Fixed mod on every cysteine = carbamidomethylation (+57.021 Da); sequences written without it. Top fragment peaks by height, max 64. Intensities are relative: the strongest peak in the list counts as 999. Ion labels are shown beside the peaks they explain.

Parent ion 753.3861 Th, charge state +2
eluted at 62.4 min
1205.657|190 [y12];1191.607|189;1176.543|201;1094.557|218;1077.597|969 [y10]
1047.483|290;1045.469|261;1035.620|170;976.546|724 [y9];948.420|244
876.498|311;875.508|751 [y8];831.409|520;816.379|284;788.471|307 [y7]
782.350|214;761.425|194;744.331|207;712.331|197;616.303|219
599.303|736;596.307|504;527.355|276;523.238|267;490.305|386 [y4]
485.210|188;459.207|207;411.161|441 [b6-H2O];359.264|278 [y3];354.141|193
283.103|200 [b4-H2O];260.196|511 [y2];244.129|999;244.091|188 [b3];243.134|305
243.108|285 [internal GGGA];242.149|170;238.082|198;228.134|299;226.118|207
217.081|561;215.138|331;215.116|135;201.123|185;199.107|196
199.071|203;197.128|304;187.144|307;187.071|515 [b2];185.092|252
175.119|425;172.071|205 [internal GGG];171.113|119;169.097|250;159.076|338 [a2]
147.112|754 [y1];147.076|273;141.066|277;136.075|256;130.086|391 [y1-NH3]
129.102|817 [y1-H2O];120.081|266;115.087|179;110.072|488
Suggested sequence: GEGGGATTSAQVMVIK
Est. probability: 99%
Mods: none; Elemental formula: C62H108N18O23S; Monoisotopic mass: 1504.7555 Da; Error: +1.4 ppm; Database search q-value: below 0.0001; Organism: Mus musculus; Observed mass: 1504.758 Da; Order not shown by the fragments: G1-E2, G5-A6, A10-V12

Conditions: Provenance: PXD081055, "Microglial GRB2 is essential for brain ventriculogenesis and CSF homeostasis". In terms of species, the sample is from Mus musculus. Conditions of this sample: material: whole brain; genotype: wild type (Grb2 fl/fl control). For digestion, trypsin was used. Instrument = Q Exactive Plus; fragmentation = HCD.